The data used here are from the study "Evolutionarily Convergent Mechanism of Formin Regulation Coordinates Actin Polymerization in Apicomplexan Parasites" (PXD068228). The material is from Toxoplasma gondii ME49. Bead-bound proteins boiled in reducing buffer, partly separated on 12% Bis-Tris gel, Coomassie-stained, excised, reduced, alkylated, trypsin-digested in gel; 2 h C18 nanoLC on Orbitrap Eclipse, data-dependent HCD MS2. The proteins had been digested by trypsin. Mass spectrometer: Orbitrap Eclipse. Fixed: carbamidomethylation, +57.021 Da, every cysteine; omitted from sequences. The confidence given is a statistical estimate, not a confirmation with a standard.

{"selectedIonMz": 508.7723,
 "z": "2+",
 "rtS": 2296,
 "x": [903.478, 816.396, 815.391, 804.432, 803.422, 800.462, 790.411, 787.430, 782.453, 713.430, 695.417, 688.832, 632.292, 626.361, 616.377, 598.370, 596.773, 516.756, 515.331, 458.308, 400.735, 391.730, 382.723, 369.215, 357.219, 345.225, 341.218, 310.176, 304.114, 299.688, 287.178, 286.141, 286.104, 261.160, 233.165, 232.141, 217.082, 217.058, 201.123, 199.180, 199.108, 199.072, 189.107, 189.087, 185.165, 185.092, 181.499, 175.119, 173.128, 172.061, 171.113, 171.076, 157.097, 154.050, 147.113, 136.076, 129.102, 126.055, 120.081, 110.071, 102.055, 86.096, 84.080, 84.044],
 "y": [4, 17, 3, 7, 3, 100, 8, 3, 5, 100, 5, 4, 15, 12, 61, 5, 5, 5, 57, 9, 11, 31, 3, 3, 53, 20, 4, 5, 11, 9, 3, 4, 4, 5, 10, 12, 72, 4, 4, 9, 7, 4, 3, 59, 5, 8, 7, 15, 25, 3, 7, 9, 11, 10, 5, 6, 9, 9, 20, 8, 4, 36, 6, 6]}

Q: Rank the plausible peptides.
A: SESPTGILGR
Certainty: 99%
Could also be: n/a

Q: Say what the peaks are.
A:
m/z 84.044: Imm-E-H2O
m/z 86.096: Imm-L/I
m/z 102.055: Imm-E
m/z 157.097: int(SP-CO)
m/z 171.113: int(GI)
m/z 175.119: y1
m/z 185.092: int(SP)
m/z 189.087: a2
m/z 199.072: b2-H2O
m/z 199.108: int(PT)
m/z 217.082: b2
m/z 232.141: y2
m/z 286.104: b3-H2O
m/z 286.141: int(SPT)
m/z 299.688: y6-H2O^2
m/z 304.114: b3
m/z 341.218: int(GILG)
m/z 345.225: y3
m/z 357.219: y7^2
m/z 369.215: int(PTGI)
m/z 391.730: y8-H2O^2
m/z 400.735: y8^2
m/z 458.308: y4
m/z 515.331: y5
m/z 598.370: y6-H2O
m/z 616.377: y6
m/z 695.417: y7-H2O
m/z 713.430: y7
m/z 782.453: y8-H2O
m/z 800.462: y8

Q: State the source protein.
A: Lipase (TGME49_262400, S8F4M1), residues 676 to 685.

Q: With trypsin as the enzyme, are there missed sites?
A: Missed sites: 0.

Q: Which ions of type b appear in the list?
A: b2 and b3.

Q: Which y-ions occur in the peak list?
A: y1, y2, y3, y4, y5, y6, y7 and y8.